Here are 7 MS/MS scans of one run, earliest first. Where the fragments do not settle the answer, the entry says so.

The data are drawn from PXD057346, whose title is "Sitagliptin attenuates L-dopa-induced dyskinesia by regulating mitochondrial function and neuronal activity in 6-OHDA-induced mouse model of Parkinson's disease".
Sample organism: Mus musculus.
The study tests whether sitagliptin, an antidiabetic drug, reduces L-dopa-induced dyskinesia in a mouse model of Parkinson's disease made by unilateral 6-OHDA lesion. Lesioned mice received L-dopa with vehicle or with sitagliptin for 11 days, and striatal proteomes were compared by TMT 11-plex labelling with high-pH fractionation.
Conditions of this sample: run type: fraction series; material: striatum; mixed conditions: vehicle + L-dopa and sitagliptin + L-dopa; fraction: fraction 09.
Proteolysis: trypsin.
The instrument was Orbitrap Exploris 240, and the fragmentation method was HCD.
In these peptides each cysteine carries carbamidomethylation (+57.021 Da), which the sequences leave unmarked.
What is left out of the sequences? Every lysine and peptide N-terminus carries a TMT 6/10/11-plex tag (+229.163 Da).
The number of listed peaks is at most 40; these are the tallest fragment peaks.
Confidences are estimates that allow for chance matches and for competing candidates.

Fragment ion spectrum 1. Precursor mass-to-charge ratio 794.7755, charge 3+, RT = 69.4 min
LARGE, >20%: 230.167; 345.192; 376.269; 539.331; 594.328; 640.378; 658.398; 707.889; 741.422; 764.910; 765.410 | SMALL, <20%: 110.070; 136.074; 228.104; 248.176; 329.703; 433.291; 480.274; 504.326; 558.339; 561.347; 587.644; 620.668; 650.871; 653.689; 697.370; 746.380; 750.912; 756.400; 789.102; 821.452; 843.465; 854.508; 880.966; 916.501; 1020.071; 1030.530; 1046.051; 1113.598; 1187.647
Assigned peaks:
376.269 y1 +K
539.331 y2 +Y
640.378 y3 +T
741.422 y4 +T
854.508 y5 +I
345.192 b1 +N[Deamidated]
480.274 b4++ +KQE
1187.647 b6 +LD
594.328 b6++
650.871 b7++ +I
707.889 b8++ +N
764.910 b9++ +N
821.452 b10++ +I
756.400 b9-NH3++
789.102 parent-NH3+++
136.074 immonium Y
230.167 cleaved tag
765.410 b9++ isotope
Peptide matches:
#1 N[Deamidated]KQELDINNITTYK (confidence 99%)
PTMs: deamidation on N1; Cleavages seen: 10 of 13; From protein: Calbindin (Calb1, P12658); Order taken from the database: K2-E4, L5-D6

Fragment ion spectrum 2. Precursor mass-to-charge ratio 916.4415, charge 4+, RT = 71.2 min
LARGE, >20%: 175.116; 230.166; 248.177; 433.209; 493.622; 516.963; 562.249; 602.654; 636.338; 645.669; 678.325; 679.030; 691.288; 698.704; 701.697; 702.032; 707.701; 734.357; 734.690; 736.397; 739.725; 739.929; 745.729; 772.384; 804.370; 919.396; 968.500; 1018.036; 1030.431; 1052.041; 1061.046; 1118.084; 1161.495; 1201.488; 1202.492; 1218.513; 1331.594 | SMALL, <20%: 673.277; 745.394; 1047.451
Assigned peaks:
175.116 y1 +R
433.209 y4 +GNS
562.249 y5 +E
691.288 y6 +E
804.370 y7 +I
919.396 y8 +D
1047.451 y9 +Q
1161.495 y10 +N
1218.513 y11 +G
1331.594 y12 +L
678.325 b13+++
673.277 y6-H2O
1030.431 y9-NH3
1201.488 y11-NH3
1061.046 b15-H3PO4++
230.166 cleaved tag
1202.492 y11-NH3 isotope
Peptide matches:
#1 S[Phospho]GYTLVRKDSEEEVSLLGNQDIEEGNSR (confidence 25%)
#2 SGYTLVRKDS[Phospho]EEEVSLLGNQDIEEGNSR (confidence 25%)
#3 SGYTLVRKDSEEEVS[Phospho]LLGNQDIEEGNSR (confidence 20%)
#4 SGYT[Phospho]LVRKDSEEEVSLLGNQDIEEGNSR (confidence 15%)
Too few site-determining ions to place the modification firmly.
From protein: V-type proton ATPase 116 kDa subunit a 2 (Atp6v0a2, P15920)

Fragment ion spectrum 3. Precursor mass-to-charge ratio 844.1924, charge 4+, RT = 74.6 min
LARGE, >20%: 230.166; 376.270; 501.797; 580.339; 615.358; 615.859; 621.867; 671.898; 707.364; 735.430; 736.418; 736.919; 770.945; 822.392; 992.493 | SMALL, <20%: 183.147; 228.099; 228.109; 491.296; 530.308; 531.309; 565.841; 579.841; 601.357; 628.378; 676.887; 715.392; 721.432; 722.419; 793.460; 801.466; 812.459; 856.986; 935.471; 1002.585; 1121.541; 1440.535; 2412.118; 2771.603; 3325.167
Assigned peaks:
376.270 y1 +K
491.296 y2 +D
707.364 y4 +SE
822.392 y5 +D
935.471 y6 +L
992.493 y7 +G
1121.541 y8 +E
1002.585 b5
501.797 b5++
530.308 b6++ +G
579.841 b7++ +V
615.358 b8++ +A
671.898 b9++ +L
736.418 b10++ +E
856.986 b12++ +IQ
230.166 cleaved tag
615.859 b8++ isotope
736.919 b10++ isotope
Peptide matches:
#1 AKTQDGVALEIQPLN[Deamidated]SQEGLDSEDK (confidence 65%)
#2 AKTQDGVALEIQPLNSQ[Deamidated]EGLDSEDK (confidence 15%)
#3 AKTQDGVALEIQPLNSQEGLDSEDK with an M+1 precursor (confidence 10%)
A deamidated peptide is hard to tell from a heavier isotope of the unmodified one.
From protein: Plasma membrane calcium-transporting ATPase 4 (Atp2b4, Q6Q477)

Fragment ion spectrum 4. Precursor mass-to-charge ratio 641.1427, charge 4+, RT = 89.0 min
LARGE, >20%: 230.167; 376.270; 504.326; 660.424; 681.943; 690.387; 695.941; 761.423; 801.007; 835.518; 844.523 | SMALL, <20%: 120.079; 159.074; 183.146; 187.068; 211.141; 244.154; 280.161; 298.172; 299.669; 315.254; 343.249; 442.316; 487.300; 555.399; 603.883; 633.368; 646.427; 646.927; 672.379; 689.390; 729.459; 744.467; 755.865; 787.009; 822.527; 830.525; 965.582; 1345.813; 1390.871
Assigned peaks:
376.270 y1 +K
504.326 y2 +Q
633.368 y3 +E
690.387 y4 +G
761.423 y5 +A
343.249 b1 +L
442.316 b2 +V
555.399 b3 +L
729.459 b5 +SS
603.883 b9++
660.424 b10++ +L
1390.871 b11 +A
695.941 b11++
744.467 b12++ +P
801.007 b13++ +L
844.523 b14++ +S
487.300 y2-NH3
244.154 y2-NH3++
672.379 y4-H2O
835.518 b14-H2O++
315.254 a1
159.074 int(GE-CO)
183.146 int(PL-CO)
187.068 int(GE)
211.141 int(PL)
280.161 int(PLS-H2O)
298.172 int(PLS)
230.167 cleaved tag
Peptide matches:
#1 LVLSSPR[Dimethyl]PVLAPLSIAGEQK (confidence 75%)

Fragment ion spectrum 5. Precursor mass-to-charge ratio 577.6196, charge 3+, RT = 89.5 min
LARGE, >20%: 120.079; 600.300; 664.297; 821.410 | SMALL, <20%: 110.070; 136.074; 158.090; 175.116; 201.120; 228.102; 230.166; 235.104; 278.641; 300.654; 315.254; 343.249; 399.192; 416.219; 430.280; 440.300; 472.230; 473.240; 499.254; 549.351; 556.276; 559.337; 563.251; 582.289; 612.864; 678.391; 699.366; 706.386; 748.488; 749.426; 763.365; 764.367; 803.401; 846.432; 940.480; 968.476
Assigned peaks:
175.116 y1 +R
416.219 y4 +T[Dehydrated]AS
563.251 y5 +M[Oxidation]
664.297 y6 +T
763.365 y7 +V
343.249 b1 +L
430.280 b2 +S
706.386 b4 +FE
821.410 b5 +D
968.476 b6 +F
158.090 y1-NH3
399.192 y4-NH3
499.254 y5-CH4SO
600.300 y6-CH4SO
699.366 y7-CH4SO
846.432 y8-CH4SO
559.337 b3-H2O
803.401 b5-H2O
315.254 a1
549.351 a3
678.391 a4
940.480 a6
201.120 int(VT)
235.104 int(SF)
120.079 immonium F
230.166 cleaved tag
Peptide matches:
#1 LSFEDFVTM[Oxidation]T[Dehydrated]ASR (confidence 80%)
#2 LSFEDFVTM[Oxidation]TAS[Dehydrated]R (confidence 10%)
Too few site-determining ions to place the modification firmly.
From protein: Peflin (Pef1, Q8BFY6)

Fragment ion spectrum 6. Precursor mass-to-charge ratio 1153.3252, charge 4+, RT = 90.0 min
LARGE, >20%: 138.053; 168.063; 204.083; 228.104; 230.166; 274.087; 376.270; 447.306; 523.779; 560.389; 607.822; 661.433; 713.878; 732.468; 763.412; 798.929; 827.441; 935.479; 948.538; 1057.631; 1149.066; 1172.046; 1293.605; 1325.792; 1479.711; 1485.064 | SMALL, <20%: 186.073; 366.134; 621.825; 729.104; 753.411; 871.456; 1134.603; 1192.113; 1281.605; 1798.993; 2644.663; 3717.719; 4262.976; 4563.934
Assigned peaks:
376.270 y1 +K
447.306 y2 +A
560.389 y3 +L
661.433 y4 +T
732.468 y5 +A
1057.631 y8 +PVE
621.825 b9++
713.878 b11++ +LA
763.412 b12++ +V
798.929 b13++ +A
827.441 b14++ +G
935.479 b16++ +SE
1172.046 b20++
230.166 cleaved tag
Peptide matches:
#1 TELSEREPALAVAGSEENDDENEERWVGPLPVEATLAK with an M+1 precursor (confidence 30%)
#2 TELSEREPALAVAGSEENDDEN[Deamidated]EERWVGPLPVEATLAK (confidence 10%)

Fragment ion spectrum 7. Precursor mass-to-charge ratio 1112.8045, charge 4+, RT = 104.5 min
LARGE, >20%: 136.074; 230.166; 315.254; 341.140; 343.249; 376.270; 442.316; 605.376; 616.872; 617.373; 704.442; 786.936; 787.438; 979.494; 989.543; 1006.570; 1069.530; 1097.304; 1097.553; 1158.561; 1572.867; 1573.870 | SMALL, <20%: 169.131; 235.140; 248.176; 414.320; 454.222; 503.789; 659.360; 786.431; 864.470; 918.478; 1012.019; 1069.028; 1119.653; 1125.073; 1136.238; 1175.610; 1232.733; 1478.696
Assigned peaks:
376.270 y1 +K
1006.570 y6
503.789 y6++
1119.653 y7 +L
1232.733 y8 +L
616.872 y8++
1572.867 y11 +PQD
786.936 y11++
343.249 b1 +L
442.316 b2 +V
605.376 b3 +Y
704.442 b4 +V
864.470 b5 +C
979.494 b6 +D
1175.610 b8 +PV
1478.696 b11 +MGD
918.478 b12++ +K
1069.028 b14++ +WN[Deamidated]
989.543 y6-NH3
315.254 a1
414.320 a2
341.140 int(PQD)
454.222 int(PQDL)
659.360 int(DKW)
136.074 immonium Y
230.166 cleaved tag
617.373 y8++ isotope
787.438 y11++ isotope
1069.530 b14++ isotope
1573.870 y11 isotope
Peptide matches:
#1 LVYVCDPVMGDKWN[Deamidated]GEGSM[Oxidation]YVPQDLLPVYRDK (confidence 90%)
PTMs: deamidation on N14 and oxidation on M19; Cleavages seen: 15 of 31; From protein: Pyridoxal kinase (Pdxk, Q8K183); Order taken from the database: P7-V8, M9-D11, W13-N14, G15-V21, P22-D24, P27-D31